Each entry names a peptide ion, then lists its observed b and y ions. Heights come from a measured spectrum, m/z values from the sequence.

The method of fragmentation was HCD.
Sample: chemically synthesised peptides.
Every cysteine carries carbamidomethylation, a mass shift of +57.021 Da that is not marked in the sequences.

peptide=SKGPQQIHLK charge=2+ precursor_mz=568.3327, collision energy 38
[147.113 410] (y1)
[216.134 580] (b2)
[260.197 390] (y2)
[273.156 110] (b3)
[370.208 20] (b4)
[397.256 700] (y3)
[432.259 180] (y7++)
[438.738 130] (b8++)
[460.769 110] (y8++)
[498.267 70] (b5)
[510.340 220] (y4)
[524.817 160] (y9++)
[626.326 90] (b6)
[638.398 200] (y5)
[739.410 180] (b7)
[766.457 130] (y6)
[863.510 280] (y7)
[876.469 130] (b8)
[920.531 1000] (y8)
[989.553 30] (b9)

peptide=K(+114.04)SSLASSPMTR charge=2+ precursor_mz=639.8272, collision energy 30
[175.119 50] (y1)
[330.177 200] (b2)
[417.209 150] (b3)
[504.260 270] (y4)
[530.293 120] (b4)
[591.292 240] (y5)
[601.330 150] (b5)
[678.324 600] (y6)
[688.362 50] (b6)
[749.361 750] (y7)
[775.394 60] (b7)
[862.445 370] (y8)
[949.477 1000] (y9)
[1036.509 510] (y10)

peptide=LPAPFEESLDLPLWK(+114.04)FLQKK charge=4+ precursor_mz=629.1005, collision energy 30
[147.113 20] (y1)
[211.144 50] (b2)
[275.208 40] (y2)
[282.181 40] (b3)
[379.234 50] (b4)
[403.266 30] (y3)
[434.596 100] (y9+++)
[472.290 20] (y10+++)
[516.350 20] (y4)
[526.302 160] (b5)
[546.322 60] (y7++)
[602.864 40] (y8++)
[651.390 1000] (y9++)
[655.345 170] (b6)
[663.419 50] (y5)
[707.932 260] (y10++)
[744.740 30] (y17+++)
[765.446 740] (y11++)
[768.419 20] (y18+++)
[784.388 140] (b7)
[821.988 210] (y12++)
[865.504 280] (y13++)
[871.420 160] (b8)
[905.557 50] (y6)
[930.025 80] (y14++)
[984.504 10] (b9)
[994.546 20] (y15++)
[1091.636 60] (y7)
[1099.531 110] (b10)
[1204.720 20] (y8)
[1301.773 50] (y9)

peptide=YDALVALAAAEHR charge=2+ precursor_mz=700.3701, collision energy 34
[175.119 140] (y1)
[279.098 550] (b2)
[312.178 230] (y2)
[350.135 1000] (b3)
[384.212 20] (y7++)
[419.730 20] (y8++)
[441.220 40] (y3)
[463.219 170] (b4)
[469.264 20] (y9++)
[512.258 90] (y4)
[525.806 10] (y10++)
[561.325 10] (y11++)
[562.287 40] (b5)
[583.295 200] (y5)
[633.324 30] (b6)
[654.332 350] (y6)
[767.416 260] (y7)
[838.453 630] (y8)
[937.521 330] (y9)
[1050.605 50] (y10)
[1121.643 30] (y11)
[1236.670 10] (y12)

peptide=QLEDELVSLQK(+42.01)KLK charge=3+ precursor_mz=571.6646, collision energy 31
[147.113 140] (y1)
[242.150 50] (b2)
[260.197 100] (y2)
[343.732 50] (y5++)
[371.193 10] (b3)
[388.292 80] (y3)
[400.274 90] (y6++)
[443.790 440] (y7++)
[493.324 330] (y8++)
[549.866 260] (y9++)
[558.397 210] (y4)
[614.387 210] (y10++)
[615.262 60] (b5)
[671.901 530] (y11++)
[686.456 320] (y5)
[736.422 580] (y12++)
[783.940 20] (b13++)
[792.964 90] (y13++)
[799.540 220] (y6)
[886.572 1000] (y7)
[985.640 300] (y8)
[1098.724 40] (y9)
[1227.767 10] (y10)

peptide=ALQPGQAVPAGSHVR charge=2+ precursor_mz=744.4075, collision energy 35
[175.119 50] (y1)
[185.128 120] (b2)
[274.187 20] (y2)
[313.187 60] (b3)
[362.198 20] (y7++)
[411.246 20] (y3)
[498.278 10] (y4)
[555.300 40] (y5)
[588.318 60] (y12++)
[626.337 20] (y6)
[666.357 10] (b7)
[723.390 1000] (y7)
[822.458 150] (y8)
[893.495 170] (y9)
[1021.554 40] (y10)
[1078.575 80] (y11)
[1175.628 540] (y12)

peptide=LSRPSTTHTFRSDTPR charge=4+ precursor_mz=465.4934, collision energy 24
[372.856 417] (y9+++)
[373.219 83] (y3)
[406.539 83] (y10+++)
[439.728 250] (y7++)
[440.221 83] (y11+++)
[440.735 167] (b8++)
[490.251 1000] (y8++)
[491.259 167] (b9++)
[496.251 250] (b13+++)
[553.617 167] (y14+++)
[558.781 750] (y9++)
[582.627 833] (y15+++)
[609.305 83] (y10++)
[642.357 83] (b6)
[743.405 250] (b7)

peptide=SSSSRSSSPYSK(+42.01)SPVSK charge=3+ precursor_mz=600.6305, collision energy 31
[147.113 60] (y1)
[175.071 130] (b2)
[234.145 220] (y2)
[333.213 10] (y3)
[344.205 30] (y6++)
[383.670 30] (b8++)
[387.721 110] (y7++)
[430.266 380] (y4)
[432.196 170] (b9++)
[505.237 60] (b5)
[513.728 40] (b10++)
[517.298 420] (y5)
[517.779 540] (y9++)
[557.244 10] (b11++)
[561.295 10] (y10++)
[592.269 60] (b6)
[642.297 20] (b12++)
[679.301 130] (b7)
[685.813 10] (b13++)
[687.404 250] (y6)
[726.378 40] (y13++)
[766.333 890] (b8)
[769.894 80] (y14++)
[774.436 1000] (y7)
[813.410 510] (y15++)
[856.926 90] (y16++)
[937.499 290] (y8)
[1026.449 150] (b10)
[1034.552 140] (y9)
[1113.481 60] (b11)

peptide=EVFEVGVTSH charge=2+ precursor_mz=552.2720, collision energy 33
[156.077 660] (y1)
[229.118 420] (b2)
[243.109 440] (y2)
[344.156 590] (y3)
[376.187 150] (b3)
[438.217 40] (y8++)
[443.225 120] (y4)
[500.246 1000] (y5)
[505.229 70] (b4)
[599.315 800] (y6)
[728.357 320] (y7)
[875.426 460] (y8)

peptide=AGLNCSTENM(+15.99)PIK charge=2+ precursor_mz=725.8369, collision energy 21
[147.113 375] (y1)
[242.150 172] (b3)
[260.197 16] (y2)
[356.193 484] (b4)
[357.250 766] (y3)
[504.285 141] (y4)
[516.224 344] (b5)
[548.244 47] (y9++)
[603.255 109] (b6)
[605.266 1000] (y10++)
[618.328 297] (y5)
[661.808 453] (y11++)
[690.318 172] (y12++)
[704.303 78] (b7)
[747.371 281] (y6)
[833.346 94] (b8)
[848.418 453] (y7)
[935.450 859] (y8)
[947.389 78] (b9)
[1094.424 297] (b10)
[1095.481 719] (y9)
[1191.477 16] (b11)
[1209.524 281] (y10)
[1304.561 297] (b12)

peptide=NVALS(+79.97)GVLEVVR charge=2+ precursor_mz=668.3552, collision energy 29
[175.119 140] (y1)
[214.119 1000] (b2)
[274.187 120] (y2)
[285.156 590] (b3)
[373.256 140] (y3)
[398.240 60] (b4)
[502.298 200] (y4)
[561.800 70] (y10++)
[611.334 60] (y11++)
[615.382 490] (y5)
[714.451 90] (y6)
[771.472 250] (y7)
[938.471 420] (y8)
[1051.555 110] (y9)
[1122.592 390] (y10)

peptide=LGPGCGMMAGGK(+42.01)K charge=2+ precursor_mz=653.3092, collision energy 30
[147.113 50] (y1)
[171.113 20] (b2)
[317.218 20] (y2)
[325.187 10] (b4)
[374.240 20] (y3)
[431.261 80] (y4)
[485.218 20] (b5)
[491.219 30] (y9++)
[502.298 90] (y5)
[568.256 1000] (y11++)
[596.767 320] (y12++)
[633.339 100] (y6)
[764.379 40] (y7)
[821.401 180] (y8)
[981.431 100] (y9)
[989.400 10] (b11)
[1038.453 140] (y10)
[1135.506 40] (y11)
[1192.527 20] (y12)

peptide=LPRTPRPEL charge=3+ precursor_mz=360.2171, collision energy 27
[132.102 20] (y1)
[358.197 20] (y3)
[361.227 20] (b6++)
[434.754 20] (y7++)
[474.275 230] (b8++)
[483.280 1000] (y8++)
[611.351 20] (y5)
[712.399 30] (y6)

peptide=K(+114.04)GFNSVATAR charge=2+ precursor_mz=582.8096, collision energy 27
[175.119 190] (y1)
[246.156 190] (y2)
[300.167 360] (b2)
[347.204 330] (y3)
[418.241 730] (y4)
[447.235 510] (b3)
[517.309 330] (y5)
[561.278 270] (b4)
[604.341 740] (y6)
[648.310 110] (b5)
[718.384 940] (y7)
[747.378 220] (b6)
[818.416 150] (b7)
[865.453 1000] (y8)
[919.463 80] (b8)
[922.474 960] (y9)
[990.500 60] (b9)